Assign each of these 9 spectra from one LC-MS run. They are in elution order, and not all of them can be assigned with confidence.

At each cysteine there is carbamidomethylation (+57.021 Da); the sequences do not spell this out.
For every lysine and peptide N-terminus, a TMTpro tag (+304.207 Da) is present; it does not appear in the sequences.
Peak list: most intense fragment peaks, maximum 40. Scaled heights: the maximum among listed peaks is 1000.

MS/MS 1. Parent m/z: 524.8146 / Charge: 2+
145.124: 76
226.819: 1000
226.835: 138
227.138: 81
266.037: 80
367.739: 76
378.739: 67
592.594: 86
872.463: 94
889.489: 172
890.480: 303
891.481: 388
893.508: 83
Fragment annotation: no assignments
Hits: not identified

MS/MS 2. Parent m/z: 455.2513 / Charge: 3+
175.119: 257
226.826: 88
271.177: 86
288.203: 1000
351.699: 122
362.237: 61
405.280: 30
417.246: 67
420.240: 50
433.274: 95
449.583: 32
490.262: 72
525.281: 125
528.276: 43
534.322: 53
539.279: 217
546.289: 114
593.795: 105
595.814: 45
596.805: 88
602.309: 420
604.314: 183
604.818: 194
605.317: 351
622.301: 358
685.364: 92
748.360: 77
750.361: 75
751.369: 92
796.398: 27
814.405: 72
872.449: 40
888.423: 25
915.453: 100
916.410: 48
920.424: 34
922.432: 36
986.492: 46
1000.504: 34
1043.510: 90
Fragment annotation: no assignments
Hits: none found

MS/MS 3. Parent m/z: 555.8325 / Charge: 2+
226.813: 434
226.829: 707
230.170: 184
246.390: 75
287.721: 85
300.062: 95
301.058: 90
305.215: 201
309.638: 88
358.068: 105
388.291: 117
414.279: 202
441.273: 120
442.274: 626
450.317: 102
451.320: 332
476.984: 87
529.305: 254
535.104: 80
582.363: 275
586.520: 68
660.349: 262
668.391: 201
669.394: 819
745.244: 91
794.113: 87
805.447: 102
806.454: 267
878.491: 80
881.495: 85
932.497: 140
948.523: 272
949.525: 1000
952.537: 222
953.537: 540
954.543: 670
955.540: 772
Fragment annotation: no assignments
Hits: no confident match

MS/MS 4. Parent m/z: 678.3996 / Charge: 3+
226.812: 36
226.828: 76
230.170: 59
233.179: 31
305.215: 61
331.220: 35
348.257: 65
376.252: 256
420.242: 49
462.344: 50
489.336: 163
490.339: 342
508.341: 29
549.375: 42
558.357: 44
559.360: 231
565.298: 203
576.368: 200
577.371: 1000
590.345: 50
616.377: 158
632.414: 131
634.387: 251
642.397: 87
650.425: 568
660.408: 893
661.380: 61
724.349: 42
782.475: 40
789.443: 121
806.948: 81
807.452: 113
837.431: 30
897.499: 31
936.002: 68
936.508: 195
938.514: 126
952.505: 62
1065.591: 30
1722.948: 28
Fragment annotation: no assignments
Hits: none found
Seems to contain ions of: DIGAQYIIIGHSERR [z=3] - y2 331.220, b3 590.345, b4 661.380, b5 789.443, b6 952.505, b7 1065.591

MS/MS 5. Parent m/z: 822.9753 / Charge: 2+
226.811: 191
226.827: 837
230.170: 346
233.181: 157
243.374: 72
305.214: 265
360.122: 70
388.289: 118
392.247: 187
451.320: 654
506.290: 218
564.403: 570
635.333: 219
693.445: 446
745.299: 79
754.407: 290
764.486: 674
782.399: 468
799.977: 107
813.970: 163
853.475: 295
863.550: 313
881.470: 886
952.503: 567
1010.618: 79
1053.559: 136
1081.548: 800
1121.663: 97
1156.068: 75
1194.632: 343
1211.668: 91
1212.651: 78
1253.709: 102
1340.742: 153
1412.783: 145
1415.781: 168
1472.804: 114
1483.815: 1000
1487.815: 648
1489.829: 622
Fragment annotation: no assignments
Hits: unknown

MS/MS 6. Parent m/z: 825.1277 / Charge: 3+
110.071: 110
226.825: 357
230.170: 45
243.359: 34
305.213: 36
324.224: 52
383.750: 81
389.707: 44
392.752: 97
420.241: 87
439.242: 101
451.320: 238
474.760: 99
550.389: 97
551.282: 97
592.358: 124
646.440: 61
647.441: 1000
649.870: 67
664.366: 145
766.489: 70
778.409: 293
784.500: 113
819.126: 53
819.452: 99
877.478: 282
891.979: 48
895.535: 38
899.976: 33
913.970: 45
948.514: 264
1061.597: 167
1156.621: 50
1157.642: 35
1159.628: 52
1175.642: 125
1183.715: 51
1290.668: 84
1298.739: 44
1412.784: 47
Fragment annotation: no assignments
Hits: unassigned

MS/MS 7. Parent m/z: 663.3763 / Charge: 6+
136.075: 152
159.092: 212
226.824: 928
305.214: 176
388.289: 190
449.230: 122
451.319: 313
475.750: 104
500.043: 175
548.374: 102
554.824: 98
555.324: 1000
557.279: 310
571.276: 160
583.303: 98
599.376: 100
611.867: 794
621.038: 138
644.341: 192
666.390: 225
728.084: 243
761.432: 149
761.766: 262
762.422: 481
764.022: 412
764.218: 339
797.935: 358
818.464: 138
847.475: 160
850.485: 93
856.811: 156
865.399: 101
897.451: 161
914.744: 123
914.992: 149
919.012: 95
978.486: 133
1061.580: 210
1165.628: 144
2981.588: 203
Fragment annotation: no assignments
Hits: unassigned

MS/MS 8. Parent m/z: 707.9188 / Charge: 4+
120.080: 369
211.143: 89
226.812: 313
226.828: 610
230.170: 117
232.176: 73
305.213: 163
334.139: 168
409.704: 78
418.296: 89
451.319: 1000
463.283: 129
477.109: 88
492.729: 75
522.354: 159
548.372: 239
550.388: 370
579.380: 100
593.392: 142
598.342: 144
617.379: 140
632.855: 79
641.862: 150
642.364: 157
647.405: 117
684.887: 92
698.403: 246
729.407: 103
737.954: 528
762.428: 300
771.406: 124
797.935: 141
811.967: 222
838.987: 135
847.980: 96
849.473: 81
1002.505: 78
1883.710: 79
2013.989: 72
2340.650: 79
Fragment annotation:
mz,ion
451.319,y1 +K
550.388,y2 +V
598.342,b5^2
641.862,b6^2 +S
698.403,b7^2 +I
762.428,b8^2 +Q
811.967,b9^2 +V
632.855,b6-18^2
305.213,intact tag
642.364,b6^2 M+1
Hits: {"VDEDKSIQVISSANALVK": "90%"}
Molecular formula: C106[13C]21H217N25[15N]6O39
Cleavages seen: 7 of 17

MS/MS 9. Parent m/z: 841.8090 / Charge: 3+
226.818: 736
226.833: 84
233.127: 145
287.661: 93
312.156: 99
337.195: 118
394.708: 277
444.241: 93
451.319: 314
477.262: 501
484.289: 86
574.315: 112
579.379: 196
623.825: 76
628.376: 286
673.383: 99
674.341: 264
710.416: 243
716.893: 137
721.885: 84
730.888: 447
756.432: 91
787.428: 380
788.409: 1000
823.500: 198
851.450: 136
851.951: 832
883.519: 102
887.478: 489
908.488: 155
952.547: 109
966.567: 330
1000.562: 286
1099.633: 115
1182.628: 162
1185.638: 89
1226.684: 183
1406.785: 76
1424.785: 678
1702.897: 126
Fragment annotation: no assignments
Hits: no confident match

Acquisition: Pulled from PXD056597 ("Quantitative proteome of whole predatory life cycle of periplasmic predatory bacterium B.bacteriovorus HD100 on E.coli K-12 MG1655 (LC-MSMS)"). The biological material was derived from Bdellovibrio bacteriovorus HD100. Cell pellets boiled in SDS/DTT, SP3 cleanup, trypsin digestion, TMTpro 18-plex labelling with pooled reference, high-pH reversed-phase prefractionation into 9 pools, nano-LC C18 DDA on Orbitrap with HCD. The sample: strain: HD100 and K-12 MG1655; material: cell pellet; genotype: wild type; medium: Ca/HEPES buffer. Protease for the digest: trypsin. Run on Orbitrap Fusion Lumos.